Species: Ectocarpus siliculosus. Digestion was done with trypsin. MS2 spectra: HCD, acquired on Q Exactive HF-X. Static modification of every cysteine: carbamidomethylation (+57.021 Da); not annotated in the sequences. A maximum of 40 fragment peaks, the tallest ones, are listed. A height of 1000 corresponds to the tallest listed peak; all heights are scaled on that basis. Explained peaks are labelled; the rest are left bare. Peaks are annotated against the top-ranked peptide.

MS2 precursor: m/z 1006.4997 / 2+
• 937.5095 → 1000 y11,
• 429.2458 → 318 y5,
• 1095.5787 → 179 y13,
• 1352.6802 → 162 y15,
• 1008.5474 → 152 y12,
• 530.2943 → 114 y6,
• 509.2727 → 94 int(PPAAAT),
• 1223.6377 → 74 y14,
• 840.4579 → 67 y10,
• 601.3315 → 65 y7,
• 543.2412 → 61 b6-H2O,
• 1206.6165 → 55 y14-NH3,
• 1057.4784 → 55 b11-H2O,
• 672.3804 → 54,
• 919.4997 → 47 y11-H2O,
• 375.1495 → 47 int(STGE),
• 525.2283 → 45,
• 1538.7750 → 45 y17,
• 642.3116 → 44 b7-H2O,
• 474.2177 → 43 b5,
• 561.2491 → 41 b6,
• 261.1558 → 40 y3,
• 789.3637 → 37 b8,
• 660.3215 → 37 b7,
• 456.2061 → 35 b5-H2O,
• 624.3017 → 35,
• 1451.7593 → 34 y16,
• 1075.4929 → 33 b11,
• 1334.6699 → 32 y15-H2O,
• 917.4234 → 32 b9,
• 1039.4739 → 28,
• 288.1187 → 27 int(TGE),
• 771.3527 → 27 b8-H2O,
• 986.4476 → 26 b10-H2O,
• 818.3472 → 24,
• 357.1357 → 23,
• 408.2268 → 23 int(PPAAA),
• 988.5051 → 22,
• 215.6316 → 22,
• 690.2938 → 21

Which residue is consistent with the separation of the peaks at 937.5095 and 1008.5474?
A residue mass of 71.0371, that of alanine (A), matches the observed gap of 71.0379.

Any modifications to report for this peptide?
No, there is none to report.

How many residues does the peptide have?
22 residues.

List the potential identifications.
VSTGESVEQSAPPAAATPAGGK
Assignment confidence: 0.99

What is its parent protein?
NADP-dependent oxidoreductase domain-containing protein (Esi_0341_0018, D7FYC6), residues 2 to 23.